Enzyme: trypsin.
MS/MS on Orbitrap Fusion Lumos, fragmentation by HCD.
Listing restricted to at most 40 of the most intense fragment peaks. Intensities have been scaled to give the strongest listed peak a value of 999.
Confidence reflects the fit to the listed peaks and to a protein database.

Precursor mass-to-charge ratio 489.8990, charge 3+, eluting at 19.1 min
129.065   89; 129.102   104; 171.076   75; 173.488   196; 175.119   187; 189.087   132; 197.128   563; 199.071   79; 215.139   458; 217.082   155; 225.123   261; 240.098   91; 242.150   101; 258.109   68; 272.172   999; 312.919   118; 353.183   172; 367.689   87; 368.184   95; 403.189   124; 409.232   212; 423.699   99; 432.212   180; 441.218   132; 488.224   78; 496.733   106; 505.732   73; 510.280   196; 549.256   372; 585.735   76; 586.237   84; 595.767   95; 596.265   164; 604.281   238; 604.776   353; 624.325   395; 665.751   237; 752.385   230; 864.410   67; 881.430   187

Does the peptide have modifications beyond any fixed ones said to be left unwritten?
No, there is none to report.

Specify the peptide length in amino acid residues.
12 residues long.

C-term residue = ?
Arginine (R).

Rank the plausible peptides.
- ELQSEEQNTHPR [very strong, 99%]

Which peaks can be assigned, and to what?
y1 at 175.119, int(SE-CO) at 189.087, int(SE-H2O) at 199.071, a2 at 215.139, int(SE) at 217.082, b2-H2O at 225.123, int(EQ-H2O) at 240.098, int(LQ) at 242.150, int(EQ) at 258.109, y2 at 272.172, b3-H2O at 353.183, y6-H2O²⁺ at 367.689, y6-NH3²⁺ at 368.184, y3 at 409.232, y7-H2O²⁺ at 432.212, y7²⁺ at 441.218, y8-H2O²⁺ at 496.733, y8²⁺ at 505.732, y4 at 510.280, y9²⁺ at 549.256, y10-H2O²⁺ at 604.281, y10-NH3²⁺ at 604.776, y5 at 624.325, y6 at 752.385, y7-NH3 at 864.410, y7 at 881.430

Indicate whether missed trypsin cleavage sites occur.
Zero missed sites.